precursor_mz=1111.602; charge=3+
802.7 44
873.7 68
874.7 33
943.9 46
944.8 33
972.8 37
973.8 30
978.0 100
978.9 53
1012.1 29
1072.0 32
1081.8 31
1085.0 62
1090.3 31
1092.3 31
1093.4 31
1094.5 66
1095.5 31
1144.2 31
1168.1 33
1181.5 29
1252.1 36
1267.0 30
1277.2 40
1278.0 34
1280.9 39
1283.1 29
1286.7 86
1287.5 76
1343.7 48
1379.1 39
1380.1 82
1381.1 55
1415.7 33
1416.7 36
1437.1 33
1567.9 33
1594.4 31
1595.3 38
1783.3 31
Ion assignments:
m/z 802.7: y(7)
m/z 873.7: y(8)
m/z 874.7: y(8) isotope
m/z 972.8: y(9)
m/z 978.0: y(19)++
m/z 1072.0: y(10)
m/z 1181.5: b(22)++
m/z 1280.9: b(11)
m/z 1380.1: b(12)
m/z 1381.1: b(12) isotope
m/z 1437.1: b(13)
Candidate: NIDILLVEQEIVGDETPAIQAVVAADQELVK
Confidence: 0.90
Explained intensity: 32%
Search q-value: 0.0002
Order not fixed by the main ion series: N1-I11, D14-A21, A25-K31

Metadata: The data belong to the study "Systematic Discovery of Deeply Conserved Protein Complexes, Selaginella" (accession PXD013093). The sample analysed here came from Selaginella moellendorffii. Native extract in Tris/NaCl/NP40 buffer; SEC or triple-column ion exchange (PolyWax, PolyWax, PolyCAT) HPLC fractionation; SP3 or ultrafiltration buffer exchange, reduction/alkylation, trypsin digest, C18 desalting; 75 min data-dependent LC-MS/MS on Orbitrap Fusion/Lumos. Sample details: run type: fraction series; material: green tissue; extract: native protein extract, size exclusion chromatography; fraction: SEC fraction 23. enzyme=trypsin. Spectrometer: Orbitrap Fusion Lumos. Expect fragment mass errors of up to 0.5 m/z.